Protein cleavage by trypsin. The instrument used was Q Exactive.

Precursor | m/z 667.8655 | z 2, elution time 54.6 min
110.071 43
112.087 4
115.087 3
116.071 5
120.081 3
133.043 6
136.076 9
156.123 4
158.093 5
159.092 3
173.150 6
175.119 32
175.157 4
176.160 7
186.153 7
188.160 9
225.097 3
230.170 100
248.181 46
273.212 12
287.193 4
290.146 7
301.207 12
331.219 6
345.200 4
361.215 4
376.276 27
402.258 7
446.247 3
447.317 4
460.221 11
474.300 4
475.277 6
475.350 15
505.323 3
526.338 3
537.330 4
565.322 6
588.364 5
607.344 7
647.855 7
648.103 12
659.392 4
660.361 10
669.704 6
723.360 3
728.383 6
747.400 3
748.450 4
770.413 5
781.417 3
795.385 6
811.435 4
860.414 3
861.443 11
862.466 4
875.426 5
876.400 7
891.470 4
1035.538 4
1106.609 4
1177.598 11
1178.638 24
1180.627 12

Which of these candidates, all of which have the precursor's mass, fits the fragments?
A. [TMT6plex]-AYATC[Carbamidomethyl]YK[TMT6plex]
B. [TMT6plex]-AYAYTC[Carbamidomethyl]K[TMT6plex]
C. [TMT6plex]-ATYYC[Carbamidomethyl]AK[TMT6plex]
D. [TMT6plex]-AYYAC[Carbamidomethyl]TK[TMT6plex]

C - [TMT6plex]-ATYYC[Carbamidomethyl]AK[TMT6plex]. b and y ions with a match: 2 for A, 2 for B, 8 for C and 2 for D.

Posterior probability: 99%
Annotated peaks: 133.04 is Imm-C(cam); 136.08 is Imm-Y; 230.17 is whole tag; 273.21 is a1; 301.21 is b1; 376.28 is y1; 402.26 is b2; 447.32 is y2; 537.33 is a3; 565.32 is b3; 607.34 is y3; 728.38 is b4; 770.41 is y4